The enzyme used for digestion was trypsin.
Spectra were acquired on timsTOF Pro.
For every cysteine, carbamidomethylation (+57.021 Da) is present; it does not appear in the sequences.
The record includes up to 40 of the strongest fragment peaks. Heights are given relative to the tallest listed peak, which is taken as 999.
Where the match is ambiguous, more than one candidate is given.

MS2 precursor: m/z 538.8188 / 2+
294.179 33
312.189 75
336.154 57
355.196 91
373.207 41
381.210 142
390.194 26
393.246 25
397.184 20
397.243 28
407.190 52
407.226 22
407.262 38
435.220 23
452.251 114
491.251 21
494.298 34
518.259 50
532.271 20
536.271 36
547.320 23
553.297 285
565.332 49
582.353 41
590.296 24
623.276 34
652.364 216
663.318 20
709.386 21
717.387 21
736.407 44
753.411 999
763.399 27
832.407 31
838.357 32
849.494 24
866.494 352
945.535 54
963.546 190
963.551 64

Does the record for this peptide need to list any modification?
Negative.

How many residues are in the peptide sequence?
Peptide length = 10 residues.

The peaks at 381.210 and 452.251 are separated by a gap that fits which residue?
The spacing comes out at 71.041. That corresponds to alanine (A), residue mass 71.037.

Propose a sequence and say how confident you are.
LPITVTAYAK (confident)

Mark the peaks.
381.21 -> y(3)+ | 452.25 -> y(4)+ | 553.30 -> y(5)+ | 652.36 -> y(6)+ | 753.41 -> y(7)+ | 866.49 -> y(8)+ | 963.55 -> y(9)+ | 435.22 -> y(4)-NH3+ | 536.27 -> y(5)-NH3+ | 945.54 -> y(9)-H2O+ | 407.26 -> b(4)-H2O+ | 294.18 -> int(PIT-H2O) | 312.19 -> int(PIT) | 336.15 -> int(TAY) | 373.21 -> int(TVTA) | 407.19 -> int(TAYA)